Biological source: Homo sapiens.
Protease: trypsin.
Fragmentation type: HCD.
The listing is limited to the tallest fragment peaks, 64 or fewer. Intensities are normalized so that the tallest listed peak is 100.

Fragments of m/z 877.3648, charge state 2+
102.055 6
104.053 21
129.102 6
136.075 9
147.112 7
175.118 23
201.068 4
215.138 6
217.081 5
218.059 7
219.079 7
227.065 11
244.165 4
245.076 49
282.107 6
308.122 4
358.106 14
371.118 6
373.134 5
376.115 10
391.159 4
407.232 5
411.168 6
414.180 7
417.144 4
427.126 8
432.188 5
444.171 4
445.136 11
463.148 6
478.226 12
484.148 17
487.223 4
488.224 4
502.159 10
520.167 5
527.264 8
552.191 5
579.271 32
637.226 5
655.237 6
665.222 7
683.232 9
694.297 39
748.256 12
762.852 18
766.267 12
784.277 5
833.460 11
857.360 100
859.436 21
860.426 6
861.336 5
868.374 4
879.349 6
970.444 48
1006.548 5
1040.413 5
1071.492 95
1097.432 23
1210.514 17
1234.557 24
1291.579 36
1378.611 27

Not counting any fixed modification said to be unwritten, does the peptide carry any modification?
Negative.

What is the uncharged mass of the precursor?
Using (m/z − 1.00728) × 2, the mass is 1752.715 Da.

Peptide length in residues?
15 amino acid residues.

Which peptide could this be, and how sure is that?
1. EDMSGYTIYDTSTDR, very strong

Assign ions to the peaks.
102.055 is a_1; 104.053 is imm. M; 136.075 is imm. Y; 175.118 is y_1; 201.068 is int. MS-H2O; 215.138 is int. TI; 217.081 is a_2; 219.079 is int. MS; 227.065 is b_2-H2O; 245.076 is b_2; 308.122 is int. SGY; 358.106 is b_3-H2O; 376.115 is b_3; 445.136 is b_4-H2O; 463.148 is b_4; 478.226 is y_4; 502.159 is b_5-H2O; 520.167 is b_5; 579.271 is y_5; 655.237 is a_6; 665.222 is b_6-H2O; 683.232 is b_6; 694.297 is y_6; 766.267 is b_7-H2O; 784.277 is b_7; 857.360 is y_7; 879.349 is b_8-H2O; 970.444 is y_8; 1071.492 is y_9; 1234.557 is y_10; 1291.579 is y_11; 1378.611 is y_12